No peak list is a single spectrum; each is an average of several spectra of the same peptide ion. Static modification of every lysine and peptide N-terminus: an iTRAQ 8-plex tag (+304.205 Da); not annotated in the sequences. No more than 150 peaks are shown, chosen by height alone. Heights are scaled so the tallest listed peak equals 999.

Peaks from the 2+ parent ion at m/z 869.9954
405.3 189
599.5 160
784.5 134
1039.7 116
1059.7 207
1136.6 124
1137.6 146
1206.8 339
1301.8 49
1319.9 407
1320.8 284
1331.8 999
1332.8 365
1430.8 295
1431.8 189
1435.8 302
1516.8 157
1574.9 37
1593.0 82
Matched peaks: y7 1059.7, y8 1206.8, y9 1319.9, y9-H2O 1301.8, b6-H2O 1039.7, y9 13C 1320.8
Sequence: DIFYITGSSK
Estimated probability: 0.90
Next best: none
Mods: only the fixed ones | Matched intensity: 31% | Backbone bonds with an ion: 3 of 9 | Protein match: Endoplasmin homolog (HSP90-7, Q9STX5) | Taxon: Arabidopsis thaliana | Order not fixed by the main ion series: Y4-K10

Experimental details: Origin (species): Arabidopsis thaliana. The fragments were produced by CID. Fragment m/z values are accurate only to about 0.5.